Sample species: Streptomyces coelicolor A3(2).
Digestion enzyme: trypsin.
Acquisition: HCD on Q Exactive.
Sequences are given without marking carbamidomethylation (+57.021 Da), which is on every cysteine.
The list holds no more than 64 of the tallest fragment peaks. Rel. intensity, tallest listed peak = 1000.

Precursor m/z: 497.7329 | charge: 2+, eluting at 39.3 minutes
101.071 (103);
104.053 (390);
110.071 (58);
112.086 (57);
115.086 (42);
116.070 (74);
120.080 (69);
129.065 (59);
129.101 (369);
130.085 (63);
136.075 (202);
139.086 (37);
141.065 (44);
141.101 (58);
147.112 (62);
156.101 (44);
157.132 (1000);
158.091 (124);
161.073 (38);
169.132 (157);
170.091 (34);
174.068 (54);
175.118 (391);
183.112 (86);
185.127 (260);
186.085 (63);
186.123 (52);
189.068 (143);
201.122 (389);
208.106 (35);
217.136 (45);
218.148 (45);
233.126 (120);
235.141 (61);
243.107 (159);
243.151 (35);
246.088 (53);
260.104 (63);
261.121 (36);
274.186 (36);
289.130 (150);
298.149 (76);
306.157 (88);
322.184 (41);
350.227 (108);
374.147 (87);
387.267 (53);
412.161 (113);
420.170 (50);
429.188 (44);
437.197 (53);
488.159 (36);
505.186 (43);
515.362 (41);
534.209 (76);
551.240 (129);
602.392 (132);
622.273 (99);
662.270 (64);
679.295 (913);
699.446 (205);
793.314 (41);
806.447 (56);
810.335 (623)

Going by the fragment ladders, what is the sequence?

With a charge of 2+, the precursor at m/z 497.7329 amounts to 993.451 Da as a neutral molecule.

y-ion ladder, read starting at the C-terminus, from H2O plus a proton (19.018):
y1 175.118: +156.100 = R
y2 306.157: +131.039 = M
y3 437.197: +131.040 = M
y4 551.240: +114.043 = N
y5 622.273: +71.033 = A
y6 679.295: +57.022 = G
y7 810.335: +131.040 = M
Last y -> MH+ (whole peptide): 184.12 = a mass that would fit A + L/I

Partial sequence: (184.12 Da)MGANMMR.

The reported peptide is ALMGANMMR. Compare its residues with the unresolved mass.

184.12 Da is AL, whose residues add up to 184.121.
Total: 993.456 Da calculated, 993.451 Da from the precursor.

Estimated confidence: confident
Ion assignments:
175.118: y1+ +R
306.157: y2+ +M
437.197: y3+ +M
551.240: y4+ +N
622.273: y5+ +A
679.295: y6+ +G
810.335: y7+ +M
185.127: b2+ +AL
158.091: y1-NH3+
289.130: y2-NH3+
420.170: y3-NH3+
534.209: y4-NH3+
662.270: y6-NH3+
793.314: y7-NH3+
157.132: a2+
101.071: internal GA-CO
129.065: internal GA
161.073: internal MG-CO
186.085: internal AN
189.068: internal MG
243.107: internal GAN
246.088: internal NM
260.104: internal MGA
374.147: internal MGAN
104.053: imm(M)
112.086: imm(R-NH3)